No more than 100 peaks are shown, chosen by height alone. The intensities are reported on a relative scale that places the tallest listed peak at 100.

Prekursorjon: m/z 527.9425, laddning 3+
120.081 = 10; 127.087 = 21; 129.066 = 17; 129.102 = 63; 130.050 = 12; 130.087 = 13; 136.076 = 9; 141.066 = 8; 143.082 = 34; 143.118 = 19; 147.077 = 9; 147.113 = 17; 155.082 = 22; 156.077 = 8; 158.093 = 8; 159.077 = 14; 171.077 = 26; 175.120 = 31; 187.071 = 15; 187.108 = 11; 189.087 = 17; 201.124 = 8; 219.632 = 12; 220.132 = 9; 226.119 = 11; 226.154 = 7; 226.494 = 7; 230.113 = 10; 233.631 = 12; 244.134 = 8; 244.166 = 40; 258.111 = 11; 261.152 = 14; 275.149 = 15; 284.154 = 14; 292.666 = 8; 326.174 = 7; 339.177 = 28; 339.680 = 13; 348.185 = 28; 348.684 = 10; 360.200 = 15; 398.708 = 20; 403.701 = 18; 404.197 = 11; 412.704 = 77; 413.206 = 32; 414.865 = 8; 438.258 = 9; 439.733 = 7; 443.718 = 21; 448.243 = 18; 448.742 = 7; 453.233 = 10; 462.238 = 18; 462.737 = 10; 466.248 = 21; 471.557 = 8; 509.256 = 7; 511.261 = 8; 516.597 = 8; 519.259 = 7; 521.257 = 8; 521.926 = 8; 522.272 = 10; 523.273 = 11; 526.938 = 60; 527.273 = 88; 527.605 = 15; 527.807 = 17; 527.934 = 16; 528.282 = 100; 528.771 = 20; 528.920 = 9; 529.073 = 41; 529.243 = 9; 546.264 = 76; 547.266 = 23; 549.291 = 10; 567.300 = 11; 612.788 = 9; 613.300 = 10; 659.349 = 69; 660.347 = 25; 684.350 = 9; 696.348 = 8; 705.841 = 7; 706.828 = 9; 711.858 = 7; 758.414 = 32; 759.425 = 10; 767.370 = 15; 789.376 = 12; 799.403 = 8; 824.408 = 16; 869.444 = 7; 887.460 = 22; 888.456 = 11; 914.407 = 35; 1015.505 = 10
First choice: RATHTQEVLGEQGR
Reliability: confident
Elemental formula: C64H108N24O23 | Calculated mass: 1580.8019 Da | Share of listed intensity explained: 41% | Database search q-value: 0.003 | Measured neutral mass: 1580.806 Da | Termini: one end was not made by the enzyme | Order not shown by the fragments: R1-H4, G10-E11, Q12-G13
What each peak is: 158.093 [y1-NH3], 159.077 [internal-GE-CO], 175.120 [y1], 187.071 [internal-GE], 230.113 [internal-TQ], 233.631 [b4++], 258.111 [internal-QE], 275.149 [b5-H2O++], 284.154 [b5++], 339.177 [b6-H2O++], 339.680 [b6-H2O++ isotope], 348.185 [b6++], 348.684 [b6++ isotope], 360.200 [y3], 403.701 [b7-H2O++], 404.197 [b7-NH3++], 412.704 [b7++], 413.206 [b7++ isotope], 438.258 [a4], 448.243 [b4-H2O], 453.233 [b8-H2O++], 462.238 [b8++], 462.737 [b8++ isotope], 466.248 [b4], 522.272 [precursor-NH3+++], 546.264 [y5], 547.266 [y5 isotope], 549.291 [b5-H2O], 567.300 [b5], 659.349 [y6], 660.347 [y6 isotope], 758.414 [y7], 824.408 [b7], 869.444 [y8-H2O], 887.460 [y8], 888.456 [y8 isotope], 1015.505 [y9]

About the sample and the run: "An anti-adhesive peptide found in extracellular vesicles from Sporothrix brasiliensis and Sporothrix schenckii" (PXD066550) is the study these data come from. The sample was obtained from Sporothrix sp. Proteins were subjected to digestion with trypsin. Measured on Orbitrap Exploris 480 (HCD).